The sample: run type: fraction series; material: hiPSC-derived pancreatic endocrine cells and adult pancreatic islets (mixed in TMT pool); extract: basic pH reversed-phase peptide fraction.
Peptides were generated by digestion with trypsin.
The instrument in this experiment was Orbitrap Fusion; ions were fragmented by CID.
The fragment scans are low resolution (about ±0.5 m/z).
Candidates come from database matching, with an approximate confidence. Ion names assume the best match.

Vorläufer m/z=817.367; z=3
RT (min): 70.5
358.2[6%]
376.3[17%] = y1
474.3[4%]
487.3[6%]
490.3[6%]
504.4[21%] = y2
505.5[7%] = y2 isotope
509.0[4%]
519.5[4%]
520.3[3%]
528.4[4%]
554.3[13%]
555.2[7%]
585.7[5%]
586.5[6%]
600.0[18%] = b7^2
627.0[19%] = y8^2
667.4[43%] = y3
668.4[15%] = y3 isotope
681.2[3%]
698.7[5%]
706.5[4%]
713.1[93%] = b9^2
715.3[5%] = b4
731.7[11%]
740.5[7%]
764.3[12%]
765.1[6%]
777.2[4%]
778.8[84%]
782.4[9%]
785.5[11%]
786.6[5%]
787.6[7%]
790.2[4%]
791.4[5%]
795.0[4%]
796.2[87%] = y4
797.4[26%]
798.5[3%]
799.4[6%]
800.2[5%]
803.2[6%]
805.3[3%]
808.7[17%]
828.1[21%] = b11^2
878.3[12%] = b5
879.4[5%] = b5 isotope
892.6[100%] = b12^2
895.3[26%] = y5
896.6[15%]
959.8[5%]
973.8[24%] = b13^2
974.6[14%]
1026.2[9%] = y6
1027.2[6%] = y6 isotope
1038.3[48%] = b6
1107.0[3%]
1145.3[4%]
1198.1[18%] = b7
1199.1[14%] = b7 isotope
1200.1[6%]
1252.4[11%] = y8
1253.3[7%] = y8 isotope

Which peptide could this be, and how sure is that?
1. (tmt)-GHMC(cam)YC(cam)C(cam)PEMVEYQK(tmt), probability 0.99

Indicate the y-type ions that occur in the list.
y1, y2, y3, y4, y5, y6 and y8.